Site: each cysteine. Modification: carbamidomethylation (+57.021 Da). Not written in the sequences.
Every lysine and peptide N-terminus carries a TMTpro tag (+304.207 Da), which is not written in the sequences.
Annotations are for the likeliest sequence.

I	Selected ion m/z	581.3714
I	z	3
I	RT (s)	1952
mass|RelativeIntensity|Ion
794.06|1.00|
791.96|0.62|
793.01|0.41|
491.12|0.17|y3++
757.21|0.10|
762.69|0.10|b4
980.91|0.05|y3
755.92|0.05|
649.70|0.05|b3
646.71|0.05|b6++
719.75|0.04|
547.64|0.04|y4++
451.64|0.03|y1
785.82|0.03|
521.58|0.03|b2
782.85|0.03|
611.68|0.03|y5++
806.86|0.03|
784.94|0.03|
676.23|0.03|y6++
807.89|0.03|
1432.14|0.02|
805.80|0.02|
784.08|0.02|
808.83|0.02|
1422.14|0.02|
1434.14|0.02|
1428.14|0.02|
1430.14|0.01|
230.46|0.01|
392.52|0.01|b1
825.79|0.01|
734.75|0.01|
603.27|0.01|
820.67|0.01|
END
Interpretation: SEQLPKK
Estimated probability: 90%
Theoretical neutral mass: 1741.0920 Da
Precursor error: +0.2 ppm
Bonds covered: 5 of 6
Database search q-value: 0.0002
Protein match: Peptidyl-prolyl cis-trans isomerase FKBP3 (FKBP3, Q00688)
Residues: 17-23
Species: Homo sapiens
Order not fixed by the main ion series: P5-K6

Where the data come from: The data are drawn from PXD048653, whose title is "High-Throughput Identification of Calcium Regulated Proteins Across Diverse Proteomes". The analysed material came from Homo sapiens. Experimental condition: strain: HEK293T; material: cell lysate, soluble fraction after heating; treatment: thermal gradient 42-62 °C (PISA). The sample was digested using trypsin. Spectra from Orbitrap Eclipse, fragmentation method CID. Fragments were measured at unit resolution, so match them within 0.5 m/z.